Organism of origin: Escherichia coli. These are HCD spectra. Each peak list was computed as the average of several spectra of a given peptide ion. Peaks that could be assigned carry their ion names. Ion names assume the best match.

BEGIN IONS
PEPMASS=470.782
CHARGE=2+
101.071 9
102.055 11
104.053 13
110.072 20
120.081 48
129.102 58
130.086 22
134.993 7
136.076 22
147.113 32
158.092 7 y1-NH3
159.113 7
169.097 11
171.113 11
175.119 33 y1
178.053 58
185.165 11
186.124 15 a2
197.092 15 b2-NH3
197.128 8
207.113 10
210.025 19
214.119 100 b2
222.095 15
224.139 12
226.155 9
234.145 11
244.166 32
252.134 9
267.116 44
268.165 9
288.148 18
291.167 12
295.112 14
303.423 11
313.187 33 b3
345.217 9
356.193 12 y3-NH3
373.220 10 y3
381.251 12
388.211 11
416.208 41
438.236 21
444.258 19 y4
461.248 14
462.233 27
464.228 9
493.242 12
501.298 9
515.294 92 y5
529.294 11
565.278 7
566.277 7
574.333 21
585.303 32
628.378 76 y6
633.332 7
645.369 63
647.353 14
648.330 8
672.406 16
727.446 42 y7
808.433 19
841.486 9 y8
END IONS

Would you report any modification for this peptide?
Nope.

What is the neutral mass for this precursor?
939.549 Da = 2 × (m/z − 1.00728).

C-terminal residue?
R, that is, arginine.

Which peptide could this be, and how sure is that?
VNVIAAPTR, probability 0.99